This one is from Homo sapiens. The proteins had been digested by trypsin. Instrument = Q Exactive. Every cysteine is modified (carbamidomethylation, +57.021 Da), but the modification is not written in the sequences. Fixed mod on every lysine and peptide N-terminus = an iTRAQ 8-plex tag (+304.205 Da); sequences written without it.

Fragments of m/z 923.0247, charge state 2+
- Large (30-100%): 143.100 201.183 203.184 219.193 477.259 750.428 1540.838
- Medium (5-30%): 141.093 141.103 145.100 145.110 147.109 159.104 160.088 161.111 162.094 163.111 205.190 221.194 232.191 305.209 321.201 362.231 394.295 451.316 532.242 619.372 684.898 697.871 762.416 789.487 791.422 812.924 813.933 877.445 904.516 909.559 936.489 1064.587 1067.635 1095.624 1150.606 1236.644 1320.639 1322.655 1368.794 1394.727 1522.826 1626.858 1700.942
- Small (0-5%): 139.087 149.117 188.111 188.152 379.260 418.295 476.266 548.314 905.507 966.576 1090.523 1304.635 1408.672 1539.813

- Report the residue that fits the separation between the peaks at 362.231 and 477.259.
  Measured gap 115.028 versus residue mass 115.027: a match to aspartate (D).

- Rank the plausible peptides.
  GDKGNQGEK
Confidence: 98%

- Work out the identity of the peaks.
  451.316	y1 +K
936.489	y6
1368.794	y7 +K
684.898	y7²⁺
362.231	b1 +G
477.259	b2 +D
909.559	b3 +K
966.576	b4 +G
1394.727	b8
697.871	b8²⁺
619.372	y3-H2O
305.209	cleaved tag